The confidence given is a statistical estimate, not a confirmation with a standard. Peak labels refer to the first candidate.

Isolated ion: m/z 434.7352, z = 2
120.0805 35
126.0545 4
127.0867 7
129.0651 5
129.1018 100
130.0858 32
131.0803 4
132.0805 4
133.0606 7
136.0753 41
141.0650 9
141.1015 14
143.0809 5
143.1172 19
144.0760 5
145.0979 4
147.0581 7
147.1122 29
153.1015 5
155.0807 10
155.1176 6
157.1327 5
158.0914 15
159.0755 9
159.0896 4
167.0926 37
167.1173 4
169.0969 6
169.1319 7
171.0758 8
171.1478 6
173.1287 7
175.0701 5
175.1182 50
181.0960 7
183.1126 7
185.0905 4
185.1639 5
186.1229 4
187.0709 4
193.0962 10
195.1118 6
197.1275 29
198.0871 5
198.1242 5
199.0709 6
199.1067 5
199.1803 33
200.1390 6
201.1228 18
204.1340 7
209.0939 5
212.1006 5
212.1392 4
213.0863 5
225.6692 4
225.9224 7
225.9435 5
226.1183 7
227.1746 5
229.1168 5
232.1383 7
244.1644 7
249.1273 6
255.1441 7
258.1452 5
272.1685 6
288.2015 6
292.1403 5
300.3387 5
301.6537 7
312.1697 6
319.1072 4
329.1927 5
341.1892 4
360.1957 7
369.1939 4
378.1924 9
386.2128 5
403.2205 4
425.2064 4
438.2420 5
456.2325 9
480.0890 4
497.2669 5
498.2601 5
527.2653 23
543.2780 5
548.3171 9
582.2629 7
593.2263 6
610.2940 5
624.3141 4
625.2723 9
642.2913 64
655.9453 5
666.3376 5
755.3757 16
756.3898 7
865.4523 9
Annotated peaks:
  175.1182 y1 +R
  369.1939 y2 +H[Carbamidomethyl]
  456.2325 y3 +S
  527.2653 y4 +A
  642.2913 y5 +D
  755.3757 y6 +L
  378.1924 y6^2
  227.1746 b2 +LL
  158.0914 y1-NH3
  625.2723 y5-NH3
  199.1803 a2
Leading candidate: LLDASH[Carbamidomethyl]R (0.75)

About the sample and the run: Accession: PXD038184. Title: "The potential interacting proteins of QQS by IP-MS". The material is from Arabidopsis thaliana. Sample details: material: anthers; time: flower stage 12-15; extract: immunoprecipitate. Cleavage enzyme: trypsin. Fragmentation was carried out by HCD, with LTQ as the instrument.